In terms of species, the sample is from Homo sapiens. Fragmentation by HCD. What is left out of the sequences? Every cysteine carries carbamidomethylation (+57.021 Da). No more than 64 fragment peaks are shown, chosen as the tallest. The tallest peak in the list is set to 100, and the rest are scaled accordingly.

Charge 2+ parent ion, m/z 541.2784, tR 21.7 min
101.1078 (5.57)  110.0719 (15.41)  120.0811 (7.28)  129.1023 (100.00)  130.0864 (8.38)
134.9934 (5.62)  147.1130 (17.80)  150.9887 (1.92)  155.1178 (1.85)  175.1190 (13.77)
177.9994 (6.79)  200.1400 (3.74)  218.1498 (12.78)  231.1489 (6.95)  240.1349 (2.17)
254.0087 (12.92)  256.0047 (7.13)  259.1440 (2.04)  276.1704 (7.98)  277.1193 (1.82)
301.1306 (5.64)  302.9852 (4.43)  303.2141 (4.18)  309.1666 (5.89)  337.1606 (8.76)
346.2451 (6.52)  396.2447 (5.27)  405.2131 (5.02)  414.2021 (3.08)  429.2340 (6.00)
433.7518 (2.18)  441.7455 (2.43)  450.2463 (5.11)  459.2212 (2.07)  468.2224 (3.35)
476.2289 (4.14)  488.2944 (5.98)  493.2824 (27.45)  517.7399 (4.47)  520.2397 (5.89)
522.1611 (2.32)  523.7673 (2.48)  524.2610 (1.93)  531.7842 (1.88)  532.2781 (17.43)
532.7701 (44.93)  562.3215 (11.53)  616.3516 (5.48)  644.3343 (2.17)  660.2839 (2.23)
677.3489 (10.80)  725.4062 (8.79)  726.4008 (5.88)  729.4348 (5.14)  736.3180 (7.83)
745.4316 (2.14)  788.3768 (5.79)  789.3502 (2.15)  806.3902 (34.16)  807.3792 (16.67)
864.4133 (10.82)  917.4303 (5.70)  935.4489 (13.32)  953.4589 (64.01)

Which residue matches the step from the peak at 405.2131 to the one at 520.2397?
The peaks are 115.0266 apart, matching aspartate (D) with residue mass 115.0269.

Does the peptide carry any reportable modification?
None to report.

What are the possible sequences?
KFEDSEKAK - 99%

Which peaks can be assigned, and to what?
- y1-H2O, 129.1023
- y8, 953.4589
- precursor-NH3 2+, 532.7701
- y7, 806.3902
- y1, 147.1130
- precursor-H2O 2+, 532.2781
- b8, 935.4489
- y2, 218.1498
- y5, 562.3215
- b7, 864.4133
- y6, 677.3489
- y1-NH3, 130.0864
- b2, 276.1704
- b6, 736.3180
- Imm-F, 120.0811
- y3, 346.2451
- b4, 520.2397
- y7-H2O, 788.3768
- b8-H2O, 917.4303
- a1, 101.1078
- b3, 405.2131
- y2-H2O, 200.1400
- b8 2+, 468.2224
- b8-H2O 2+, 459.2212
- b2-NH3, 259.1440
- internal FE, 277.1193

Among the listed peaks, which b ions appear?
b2, b3, b4, b6, b7 and b8.

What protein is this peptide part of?
Signal recognition particle receptor subunit alpha (SRPRA, P08240), residues 138 to 146.

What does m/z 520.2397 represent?
m/z 520.2397 is identified as b4, representing the first 4 residues (KFED), charge 1+.